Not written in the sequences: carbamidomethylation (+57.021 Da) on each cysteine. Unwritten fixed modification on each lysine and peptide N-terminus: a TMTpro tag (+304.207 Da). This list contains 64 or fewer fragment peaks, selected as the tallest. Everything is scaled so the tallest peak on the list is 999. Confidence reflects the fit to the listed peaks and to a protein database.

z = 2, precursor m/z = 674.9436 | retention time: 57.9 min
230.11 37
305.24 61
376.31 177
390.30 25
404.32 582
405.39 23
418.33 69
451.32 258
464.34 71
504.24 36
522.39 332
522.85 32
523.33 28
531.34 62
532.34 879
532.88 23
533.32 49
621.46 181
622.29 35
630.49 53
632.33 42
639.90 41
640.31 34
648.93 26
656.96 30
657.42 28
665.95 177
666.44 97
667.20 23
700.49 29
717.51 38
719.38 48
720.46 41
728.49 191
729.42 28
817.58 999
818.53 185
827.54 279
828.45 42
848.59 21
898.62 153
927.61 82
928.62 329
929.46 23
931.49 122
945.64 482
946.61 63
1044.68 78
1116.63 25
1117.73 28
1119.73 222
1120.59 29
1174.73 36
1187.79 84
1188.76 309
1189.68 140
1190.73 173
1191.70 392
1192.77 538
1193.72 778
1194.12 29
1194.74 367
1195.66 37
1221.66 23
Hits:
1) VQPVVAK	99%
Mods: only the fixed ones
Precursor mass error: -0.6 ppm
Cleavages seen: 5 of 6
Protein's organism: Streptomyces formicae
Precursor neutral mass: 1347.873 Da
Order not shown by the fragments: P3-V4
Interpreted peaks: 451.32 y1 +K, 522.39 y2 +A, 621.46 y3 +V, 817.58 y5 +PV, 945.64 y6 +Q, 404.32 b1 +V, 532.34 b2 +Q, 728.49 b4 +PV, 827.54 b5 +V, 898.62 b6 +A, 927.61 y6-H2O, 928.62 y6-NH3, 376.31 a1, 700.49 a4, 665.95 precursor-H2O²⁺, 405.39 b1 M+1, 622.29 y3 M+1, 729.42 b4 M+1, 818.53 y5 M+1, 828.45 b5 M+1, 929.46 y6-NH3 M+1, 946.61 y6 M+1

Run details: Sample from Streptomyces formicae. Sample conditions: material: whole-cell biomass; medium: SFM agar; time: 5 days growth. Enzyme: trypsin. Tandem mass spectra were obtained on Orbitrap Eclipse by means of CID fragmentation. Fragment masses are of low resolution, good to about 0.5 m/z.